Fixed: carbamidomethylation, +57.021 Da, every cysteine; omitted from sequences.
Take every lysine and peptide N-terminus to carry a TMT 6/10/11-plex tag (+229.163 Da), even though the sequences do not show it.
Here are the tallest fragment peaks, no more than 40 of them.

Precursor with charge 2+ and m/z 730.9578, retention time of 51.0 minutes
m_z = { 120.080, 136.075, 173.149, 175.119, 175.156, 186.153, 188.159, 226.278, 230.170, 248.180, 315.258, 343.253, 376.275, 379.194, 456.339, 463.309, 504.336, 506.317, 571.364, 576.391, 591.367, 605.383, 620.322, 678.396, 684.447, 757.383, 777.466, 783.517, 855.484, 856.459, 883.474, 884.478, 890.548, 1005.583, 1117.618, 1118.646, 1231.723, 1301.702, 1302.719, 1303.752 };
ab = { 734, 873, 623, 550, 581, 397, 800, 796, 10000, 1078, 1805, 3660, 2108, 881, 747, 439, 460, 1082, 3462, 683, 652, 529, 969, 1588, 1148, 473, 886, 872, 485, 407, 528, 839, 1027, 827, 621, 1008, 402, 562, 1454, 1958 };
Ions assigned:
230.170 → tag ion
315.258 → a1+
343.253 → b1+
376.275 → y1+
456.339 → b2+
504.336 → y2+
571.364 → b3+
591.367 → y3+
678.396 → y4+
684.447 → b4+
777.466 → y5+
783.517 → b5+
890.548 → y6+
1005.583 → y7+
Assignment: LIDIVSSQK
How sure: 0.99
Runners-up: n/a
Elemental formula: C60[13C]8H119N13[15N]2O19
Calculated monoisotopic mass: 1459.9016 Da
Intensity explained: 60%
Bonds covered: 8 of 8
Taxon: Homo sapiens
Observed mass: 1459.901 Da
Order taken from the database: none

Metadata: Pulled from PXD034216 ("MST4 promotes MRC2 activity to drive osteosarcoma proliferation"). Source organism: Homo sapiens. Conditions of this sample: strain: SaOS-2; material: osteosarcoma cells; tmt mix: MST4 overexpression and empty vector control, three replicates each. Proteolysis: trypsin. The peptide ions were fragmented by HCD; the mass spectrometer was Orbitrap Fusion.